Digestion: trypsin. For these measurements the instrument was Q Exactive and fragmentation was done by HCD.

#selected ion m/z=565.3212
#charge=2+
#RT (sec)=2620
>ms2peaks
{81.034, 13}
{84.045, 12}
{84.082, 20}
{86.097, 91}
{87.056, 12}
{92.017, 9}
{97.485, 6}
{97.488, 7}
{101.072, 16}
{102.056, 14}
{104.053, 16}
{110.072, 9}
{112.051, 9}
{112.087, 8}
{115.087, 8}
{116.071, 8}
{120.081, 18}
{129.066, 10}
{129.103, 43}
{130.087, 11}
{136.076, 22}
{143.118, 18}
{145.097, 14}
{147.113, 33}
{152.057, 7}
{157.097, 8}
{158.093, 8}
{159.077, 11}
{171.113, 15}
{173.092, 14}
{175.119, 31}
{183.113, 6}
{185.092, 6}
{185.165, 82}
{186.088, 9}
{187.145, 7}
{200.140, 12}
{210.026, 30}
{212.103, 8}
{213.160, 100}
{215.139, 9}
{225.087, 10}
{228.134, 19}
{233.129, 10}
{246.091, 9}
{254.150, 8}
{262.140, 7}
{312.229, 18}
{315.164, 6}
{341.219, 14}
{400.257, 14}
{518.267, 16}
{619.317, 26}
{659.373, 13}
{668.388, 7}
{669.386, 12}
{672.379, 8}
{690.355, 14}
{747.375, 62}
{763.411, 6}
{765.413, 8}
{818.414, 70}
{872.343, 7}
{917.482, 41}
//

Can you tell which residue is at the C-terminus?
The residue is arginine (R).

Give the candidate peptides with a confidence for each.
VLVAGATGQTGR 99%

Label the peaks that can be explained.
213.160 = b2 | 86.097 = imm. L/I | 185.165 = a2 | 818.414 = y9 | 747.375 = y8 | 917.482 = y10 | 175.119 = y1 | 619.317 = y6 | 228.134 = int. VAG | 143.118 = int. VA-CO | 312.229 = b3 | 518.267 = y5 | 101.072 = imm. Q | 171.113 = int. VA | 145.097 = int. AT-CO | 690.355 = y7 | 173.092 = int. AT | 341.219 = int. LVAG | 84.045 = imm. Q-NH3 | 159.077 = int. TG | 129.066 = int. AG | 186.088 = int. GQ | 112.087 = imm. R-NH3 | 158.093 = y1-NH3

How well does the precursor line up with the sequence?
The calculated value is m/z 565.3198, and the resulting error is +2.4 ppm.